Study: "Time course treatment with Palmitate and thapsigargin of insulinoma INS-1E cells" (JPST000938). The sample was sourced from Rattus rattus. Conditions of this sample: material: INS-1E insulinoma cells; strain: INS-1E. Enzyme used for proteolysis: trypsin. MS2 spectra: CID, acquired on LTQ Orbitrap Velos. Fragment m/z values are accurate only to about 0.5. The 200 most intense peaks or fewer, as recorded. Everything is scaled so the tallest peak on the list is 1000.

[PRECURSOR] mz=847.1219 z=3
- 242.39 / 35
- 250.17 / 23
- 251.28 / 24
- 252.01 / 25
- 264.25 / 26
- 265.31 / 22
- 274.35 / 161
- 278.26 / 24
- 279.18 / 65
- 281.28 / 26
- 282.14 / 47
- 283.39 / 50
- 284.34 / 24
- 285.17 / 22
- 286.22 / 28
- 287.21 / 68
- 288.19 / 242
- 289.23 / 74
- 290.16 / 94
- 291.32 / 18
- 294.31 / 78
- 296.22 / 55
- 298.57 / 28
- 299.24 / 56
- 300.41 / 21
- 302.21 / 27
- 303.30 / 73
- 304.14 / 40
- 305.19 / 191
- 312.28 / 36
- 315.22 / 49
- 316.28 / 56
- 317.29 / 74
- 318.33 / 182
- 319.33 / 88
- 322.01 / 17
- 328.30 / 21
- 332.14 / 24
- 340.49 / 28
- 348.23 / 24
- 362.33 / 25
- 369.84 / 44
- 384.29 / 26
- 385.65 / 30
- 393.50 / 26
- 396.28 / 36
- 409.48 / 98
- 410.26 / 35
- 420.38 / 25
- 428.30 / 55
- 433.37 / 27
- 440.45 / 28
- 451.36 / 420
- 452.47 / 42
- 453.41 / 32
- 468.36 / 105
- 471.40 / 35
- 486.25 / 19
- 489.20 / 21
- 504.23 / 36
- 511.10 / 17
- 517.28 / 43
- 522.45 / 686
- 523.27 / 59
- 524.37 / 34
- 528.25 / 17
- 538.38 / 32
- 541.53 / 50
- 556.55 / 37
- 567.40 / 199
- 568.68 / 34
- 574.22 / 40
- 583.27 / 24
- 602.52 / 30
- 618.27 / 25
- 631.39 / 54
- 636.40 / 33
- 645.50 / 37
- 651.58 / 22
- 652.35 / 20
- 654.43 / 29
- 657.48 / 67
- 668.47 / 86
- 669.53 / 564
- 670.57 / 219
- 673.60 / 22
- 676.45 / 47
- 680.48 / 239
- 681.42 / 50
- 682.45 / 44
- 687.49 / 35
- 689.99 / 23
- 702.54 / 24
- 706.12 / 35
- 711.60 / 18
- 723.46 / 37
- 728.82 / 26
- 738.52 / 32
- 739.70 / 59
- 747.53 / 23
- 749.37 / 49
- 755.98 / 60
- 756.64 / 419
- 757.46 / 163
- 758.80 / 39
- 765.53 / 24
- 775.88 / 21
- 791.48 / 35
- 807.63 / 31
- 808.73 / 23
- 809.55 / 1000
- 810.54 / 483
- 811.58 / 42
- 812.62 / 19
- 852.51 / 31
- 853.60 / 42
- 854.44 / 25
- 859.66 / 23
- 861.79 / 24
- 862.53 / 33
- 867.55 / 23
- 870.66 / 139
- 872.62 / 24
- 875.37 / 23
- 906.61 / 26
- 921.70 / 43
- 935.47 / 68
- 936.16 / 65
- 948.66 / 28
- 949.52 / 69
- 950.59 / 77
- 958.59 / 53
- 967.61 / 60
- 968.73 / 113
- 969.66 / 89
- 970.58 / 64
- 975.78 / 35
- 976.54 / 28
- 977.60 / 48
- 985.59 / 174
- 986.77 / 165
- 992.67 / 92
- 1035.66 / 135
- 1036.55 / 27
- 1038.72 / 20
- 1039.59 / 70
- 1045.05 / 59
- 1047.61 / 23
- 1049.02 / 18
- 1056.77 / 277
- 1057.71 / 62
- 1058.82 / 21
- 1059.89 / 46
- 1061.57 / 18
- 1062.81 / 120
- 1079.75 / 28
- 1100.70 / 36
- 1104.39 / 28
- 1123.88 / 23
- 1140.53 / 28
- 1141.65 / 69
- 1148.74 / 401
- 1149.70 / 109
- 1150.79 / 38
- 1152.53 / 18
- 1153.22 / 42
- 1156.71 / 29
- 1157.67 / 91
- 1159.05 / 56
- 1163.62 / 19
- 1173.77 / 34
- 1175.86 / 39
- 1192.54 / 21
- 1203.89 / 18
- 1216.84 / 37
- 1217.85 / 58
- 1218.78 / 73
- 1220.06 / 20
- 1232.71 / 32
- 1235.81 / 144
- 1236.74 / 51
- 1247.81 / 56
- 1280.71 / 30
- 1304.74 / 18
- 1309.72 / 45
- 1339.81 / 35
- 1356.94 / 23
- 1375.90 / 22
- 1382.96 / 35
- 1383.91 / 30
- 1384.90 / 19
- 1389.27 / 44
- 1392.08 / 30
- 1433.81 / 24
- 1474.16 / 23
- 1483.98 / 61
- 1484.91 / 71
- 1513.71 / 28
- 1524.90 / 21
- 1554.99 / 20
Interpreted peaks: 451.36: y1; 452.47: y1 M+1; 468.36: b1; 522.45: y2; 523.27: y2 M+1; 567.40: b2; 669.53: y3; 670.57: y3 M+1; 680.48: b3; 681.42: b3 M+1; 756.64: y4; 757.46: y4 M+1; 809.55: b4; 810.54: b4 M+1; 870.66: y5; 906.61: b5; 985.59: y6; 1035.66: b6; 1036.55: b6 M+1; 1056.77: y7; 1057.71: y7 M+1; 1148.74: b7; 1149.70: b7 M+1; 1157.67: y8; 1235.81: b8; 1236.74: b8 M+1; 1304.74: y9; 1554.99: b11
Candidates, best first:
  (+304.21)-YVLEPEISFTADNSFAK(+304.21) (prob. 99%)
Modified residues: an iTRAQ 8-plex tag on the N-terminus and an iTRAQ 8-plex tag on K17; Formula: C103[13C]14H179N25[15N]2O35; Calculated monoisotopic mass: 2538.3467 Da; Share of listed intensity explained: 46%; Cleavages seen: 16 of 16; Precursor neutral mass: 2538.344 Da; Stretches of unproven order: none